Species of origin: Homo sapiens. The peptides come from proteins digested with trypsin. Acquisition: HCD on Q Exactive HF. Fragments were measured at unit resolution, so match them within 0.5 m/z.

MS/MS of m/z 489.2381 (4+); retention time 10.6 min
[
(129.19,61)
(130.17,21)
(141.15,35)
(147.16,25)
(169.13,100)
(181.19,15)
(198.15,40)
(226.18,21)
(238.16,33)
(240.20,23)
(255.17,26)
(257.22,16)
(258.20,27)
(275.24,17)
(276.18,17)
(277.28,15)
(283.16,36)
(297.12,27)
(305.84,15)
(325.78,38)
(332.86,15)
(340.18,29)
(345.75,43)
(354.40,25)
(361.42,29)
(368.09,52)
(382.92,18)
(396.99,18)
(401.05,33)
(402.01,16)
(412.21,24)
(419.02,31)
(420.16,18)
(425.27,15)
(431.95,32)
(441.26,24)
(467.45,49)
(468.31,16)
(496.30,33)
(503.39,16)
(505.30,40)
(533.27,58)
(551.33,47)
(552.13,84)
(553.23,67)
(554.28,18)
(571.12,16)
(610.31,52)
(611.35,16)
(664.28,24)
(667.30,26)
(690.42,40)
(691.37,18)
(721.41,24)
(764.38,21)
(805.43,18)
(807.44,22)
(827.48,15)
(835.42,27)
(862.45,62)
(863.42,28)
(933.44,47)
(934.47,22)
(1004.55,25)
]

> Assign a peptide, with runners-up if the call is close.
- EGGGGGGRPGAPAAGDGKTEQK	99%

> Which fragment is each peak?
129.19 (y1-H2O), 147.16 (y1), 169.13 (b2-H2O), 226.18 (b3-H2O), 257.22 (y2-H2O), 258.20 (y2-NH3), 275.24 (y2), 283.16 (b4-H2O), 340.18 (b5-H2O), 345.75 (y6²⁺), 368.09 (y11³⁺), 431.95 (y8²⁺), 505.30 (y4), 533.27 (y17³⁺), 551.33 (y11²⁺), 552.13 (y18³⁺), 571.12 (y19³⁺), 610.31 (b8-H2O), 611.35 (b8-H2O iso1), 664.28 (y14²⁺), 690.42 (y6), 691.37 (y6 iso1), 764.38 (b10-H2O), 805.43 (y7), 827.48 (y18²⁺), 835.42 (b11-H2O), 862.45 (y8), 863.42 (y8 iso1), 933.44 (y9), 934.47 (y9 iso1), 1004.55 (y10)

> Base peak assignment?
The annotation at m/z 169.13 is b2-H2O, which stands for the first 2 residues (EG), charge 1+ after loss of water.

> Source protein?
Heterogeneous nuclear ribonucleoprotein U (HNRNPU, Q00839), residues 217 to 238.